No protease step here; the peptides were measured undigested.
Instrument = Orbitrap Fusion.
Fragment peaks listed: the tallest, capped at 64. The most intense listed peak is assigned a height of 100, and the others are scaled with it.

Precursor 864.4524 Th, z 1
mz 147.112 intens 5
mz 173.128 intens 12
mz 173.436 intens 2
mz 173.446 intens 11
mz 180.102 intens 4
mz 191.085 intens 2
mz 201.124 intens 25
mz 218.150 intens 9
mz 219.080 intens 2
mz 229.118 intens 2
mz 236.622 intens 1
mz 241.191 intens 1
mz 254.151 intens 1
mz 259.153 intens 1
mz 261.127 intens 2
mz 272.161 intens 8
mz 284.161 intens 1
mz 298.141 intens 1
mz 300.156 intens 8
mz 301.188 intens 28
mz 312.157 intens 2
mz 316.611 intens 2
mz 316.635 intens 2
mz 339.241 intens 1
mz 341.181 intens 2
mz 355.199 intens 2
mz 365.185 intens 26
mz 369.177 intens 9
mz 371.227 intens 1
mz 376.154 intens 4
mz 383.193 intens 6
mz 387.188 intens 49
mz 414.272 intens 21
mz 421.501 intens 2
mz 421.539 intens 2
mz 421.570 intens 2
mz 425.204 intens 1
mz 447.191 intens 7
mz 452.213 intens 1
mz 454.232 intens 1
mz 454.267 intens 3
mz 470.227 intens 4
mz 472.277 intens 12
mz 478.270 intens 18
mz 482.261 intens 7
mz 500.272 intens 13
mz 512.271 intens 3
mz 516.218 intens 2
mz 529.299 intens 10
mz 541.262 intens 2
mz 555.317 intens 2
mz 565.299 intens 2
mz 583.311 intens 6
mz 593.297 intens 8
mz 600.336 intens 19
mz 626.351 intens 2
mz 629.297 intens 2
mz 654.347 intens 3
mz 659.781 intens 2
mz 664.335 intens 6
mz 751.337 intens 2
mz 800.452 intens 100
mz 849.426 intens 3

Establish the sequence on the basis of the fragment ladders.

Precursor m/z 864.4524, charge 1+, neutral mass 863.445 Da.

y ladder, read from the C-terminal end, beginning with water plus a proton (19.018):
y1 147.112: +128.094 = K
y2 218.150: +71.038 = A
y3 365.185: +147.035 = M(+15.99)
y4 478.270: +113.085 = L/I
y5 593.297: +115.027 = D
y6 664.335: +71.038 = A
Delta mass, final y ion to intact peptide (MH+): 200.12 = maybe L/I + S, or T + V; order not shown

b series, read from the N-terminus, beginning at a proton (1.007):
b2 201.124: +200.117 = maybe L/I + S, or T + V; order not shown
b3 272.161: +71.037 = A
b4 387.188: +115.027 = D
b5 500.272: +113.084 = L/I
Whole peptide (MH+, less water) minus the last b ion: 346.17 = a gap of unknown composition

That gives <200.117>ADLM[+15.9949]AK; these steps do not settle the rest. L stands for leucine or isoleucine, which have the same mass.

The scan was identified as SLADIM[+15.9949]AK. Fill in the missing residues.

SL weighs 200.116, for the gap of 200.117.
Total: 863.442 Da calculated, 863.445 Da from the precursor.

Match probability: 0.99
Ion assignments:
m/z 147.112: y1
m/z 173.128: a2
m/z 201.124: b2
m/z 218.150: y2
m/z 272.161: b3
m/z 300.156: int. LAD
m/z 301.188: y3-CH4SO
m/z 365.185: y3
m/z 369.177: b4-H2O
m/z 376.154: int. DIM[+15.9949]
m/z 387.188: b4
m/z 414.272: y4-CH4SO
m/z 447.191: int. ADIM[+15.9949]
m/z 472.277: a5
m/z 478.270: y4
m/z 482.261: b5-H2O
m/z 500.272: b5
m/z 529.299: y5-CH4SO
m/z 583.311: b6-CH4SO
m/z 593.297: y5
m/z 600.336: y6-CH4SO
m/z 629.297: b6-H2O
m/z 654.347: b7-CH4SO
m/z 664.335: y6
m/z 800.452: precursor-CH4SO